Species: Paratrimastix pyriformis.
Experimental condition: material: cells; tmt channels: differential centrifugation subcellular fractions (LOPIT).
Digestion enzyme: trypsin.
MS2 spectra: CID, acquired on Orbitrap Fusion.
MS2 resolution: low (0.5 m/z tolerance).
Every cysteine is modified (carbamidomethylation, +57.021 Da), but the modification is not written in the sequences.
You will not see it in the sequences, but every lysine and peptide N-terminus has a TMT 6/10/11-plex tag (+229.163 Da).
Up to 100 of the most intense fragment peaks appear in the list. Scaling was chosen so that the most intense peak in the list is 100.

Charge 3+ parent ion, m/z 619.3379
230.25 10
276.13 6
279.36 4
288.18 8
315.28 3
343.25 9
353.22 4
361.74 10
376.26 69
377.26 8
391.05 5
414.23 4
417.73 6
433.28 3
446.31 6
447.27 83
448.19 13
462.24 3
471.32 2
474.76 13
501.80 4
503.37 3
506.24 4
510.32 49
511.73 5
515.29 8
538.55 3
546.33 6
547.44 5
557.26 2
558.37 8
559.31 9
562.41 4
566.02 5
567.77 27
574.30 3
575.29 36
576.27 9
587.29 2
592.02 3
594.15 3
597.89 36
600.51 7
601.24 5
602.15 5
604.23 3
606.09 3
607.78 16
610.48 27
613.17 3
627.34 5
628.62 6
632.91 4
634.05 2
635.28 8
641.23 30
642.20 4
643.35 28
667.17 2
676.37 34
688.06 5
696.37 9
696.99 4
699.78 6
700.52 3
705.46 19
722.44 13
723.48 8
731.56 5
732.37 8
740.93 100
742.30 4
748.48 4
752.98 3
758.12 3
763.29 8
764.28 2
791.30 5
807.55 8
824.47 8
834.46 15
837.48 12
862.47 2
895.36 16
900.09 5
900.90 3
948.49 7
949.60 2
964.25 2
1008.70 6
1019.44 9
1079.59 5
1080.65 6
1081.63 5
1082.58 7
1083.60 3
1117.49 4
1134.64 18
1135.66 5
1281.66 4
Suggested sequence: YLEQANADFQAK - 99%
Monoisotopic mass: 1854.9882 Da; Precursor error: +2.0 ppm; Share of listed intensity explained: 56%; Cleavages seen: 10 of 11; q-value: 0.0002; Source protein: Uncharacterized protein (PAPYR_5319, A0ABQ8UHT7)
Assignments: 376.26: y1, 447.27: y2, 575.29: y3, 722.44: y4, 361.74: y4²⁺, 837.48: y5, 511.73: y7²⁺, 506.24: b2, 635.28: b3, 763.29: b4, 834.46: b5, 948.49: b6, 474.76: b6²⁺, 1019.44: b7, 510.32: b7²⁺, 1134.64: b8, 567.77: b8²⁺, 1281.66: b9, 641.23: b9²⁺, 705.46: b10²⁺, 740.93: b11²⁺, 558.37: y3-NH3, 696.37: b10-H2O²⁺, 377.26: y1 iso1, 448.19: y2 iso1, 576.27: y3 iso1, 764.28: b4 iso1, 949.60: b6 iso1, 1135.66: b8 iso1